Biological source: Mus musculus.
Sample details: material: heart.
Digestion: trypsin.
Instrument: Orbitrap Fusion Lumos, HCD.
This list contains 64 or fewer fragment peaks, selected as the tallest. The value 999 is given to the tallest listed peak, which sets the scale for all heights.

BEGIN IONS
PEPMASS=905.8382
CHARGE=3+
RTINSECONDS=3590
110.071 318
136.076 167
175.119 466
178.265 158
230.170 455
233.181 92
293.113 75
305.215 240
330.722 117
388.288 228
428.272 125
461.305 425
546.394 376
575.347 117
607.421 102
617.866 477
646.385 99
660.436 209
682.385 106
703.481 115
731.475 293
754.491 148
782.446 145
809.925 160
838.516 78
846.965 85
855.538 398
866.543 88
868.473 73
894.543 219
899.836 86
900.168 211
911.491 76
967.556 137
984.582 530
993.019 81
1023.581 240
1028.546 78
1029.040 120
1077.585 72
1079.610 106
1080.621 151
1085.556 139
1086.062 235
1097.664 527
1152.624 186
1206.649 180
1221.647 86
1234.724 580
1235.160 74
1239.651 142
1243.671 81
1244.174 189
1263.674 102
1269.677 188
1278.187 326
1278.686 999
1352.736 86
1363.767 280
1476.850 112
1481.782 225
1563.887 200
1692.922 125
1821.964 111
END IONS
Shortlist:
1) LK(tmtpro)NAYEESLEHLETFK(tmtpro)R: 99%
Monoisotopic mass: 2714.4889 Da; Mass error: +1.4 ppm; Share of listed intensity explained: 69%; Bonds covered: 15 of 16; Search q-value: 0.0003; Order not fixed by the main ion series: L1-K2
Peak identities:
110.071	imm(H)
136.076	imm(Y)
175.119	y1
293.113	int(YE)
305.215	intact tag
330.722	b3²⁺
428.272	y4²⁺
546.394	b2
607.421	y2
617.866	y7²⁺
660.436	b3
682.385	y8²⁺
703.481	a4
731.475	b4
754.491	y3
782.446	y10²⁺
809.925	b11²⁺
838.516	y4-NH3
846.965	y11²⁺
855.538	y4
866.543	a5
894.543	b5
899.836	precursor-H2O³⁺
900.168	precursor-NH3³⁺
911.491	y12²⁺
967.556	y5-NH3
984.582	y5
993.019	y13²⁺
1023.581	b6
1028.546	y14²⁺
1029.040	y14²⁺+i
1085.556	y15²⁺
1086.062	y15²⁺+i
1097.664	y6
1152.624	b7
1221.647	b8-H2O
1234.724	y7
1239.651	b8
1352.736	b9
1363.767	y8
1476.850	y9
1481.782	b10
1563.887	y10
1692.922	y11
1821.964	y12